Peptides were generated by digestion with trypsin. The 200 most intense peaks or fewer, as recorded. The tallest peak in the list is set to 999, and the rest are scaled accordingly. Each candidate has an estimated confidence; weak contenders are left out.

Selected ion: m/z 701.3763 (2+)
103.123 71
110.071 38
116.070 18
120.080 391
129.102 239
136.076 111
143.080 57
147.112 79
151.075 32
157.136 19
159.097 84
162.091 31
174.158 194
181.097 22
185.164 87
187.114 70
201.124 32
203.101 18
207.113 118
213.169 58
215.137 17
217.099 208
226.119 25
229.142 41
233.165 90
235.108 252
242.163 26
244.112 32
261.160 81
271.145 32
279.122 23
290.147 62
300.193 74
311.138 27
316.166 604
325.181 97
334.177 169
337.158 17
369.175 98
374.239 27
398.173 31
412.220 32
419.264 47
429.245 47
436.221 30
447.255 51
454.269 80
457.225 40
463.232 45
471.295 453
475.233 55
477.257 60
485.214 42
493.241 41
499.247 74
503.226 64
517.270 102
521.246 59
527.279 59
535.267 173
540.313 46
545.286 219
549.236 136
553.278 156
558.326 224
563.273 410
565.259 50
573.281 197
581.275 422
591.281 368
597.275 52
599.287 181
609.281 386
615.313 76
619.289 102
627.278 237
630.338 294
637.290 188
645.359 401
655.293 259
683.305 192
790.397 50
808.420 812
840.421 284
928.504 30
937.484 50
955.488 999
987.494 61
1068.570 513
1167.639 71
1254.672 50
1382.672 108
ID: FSVLFYSSPNLK
Estimated confidence: near certain, 99%
Alternative assignments: nothing close
Molecular formula: C68H100N14O18
Monoisotopic mass: 1400.7340 Da
Measured neutral mass: 1400.738 Da
Annotation: 147.112 (y1); 374.239 (y3); 471.295 (y4); 558.326 (y5); 645.359 (y6); 808.420 (y7); 955.488 (y8); 1068.570 (y9); 1167.639 (y10); 1254.672 (y11); 235.108 (b2); 334.177 (b3); 447.255 (b4); 129.102 (y1-H2O); 454.269 (y4-NH3); 540.313 (y5-H2O); 790.397 (y7-H2O); 937.484 (y8-H2O); 217.099 (b2-H2O); 316.166 (b3-H2O); 429.245 (b4-H2O); 207.113 (a2); 419.264 (a4); 233.165 (int. LF-CO); 261.160 (int. LF); 300.193 (int. SVL); 311.138 (int. FY); 398.173 (int. FYS); 412.220 (int. SPNL); 120.080 (imm. F); 136.076 (imm. Y)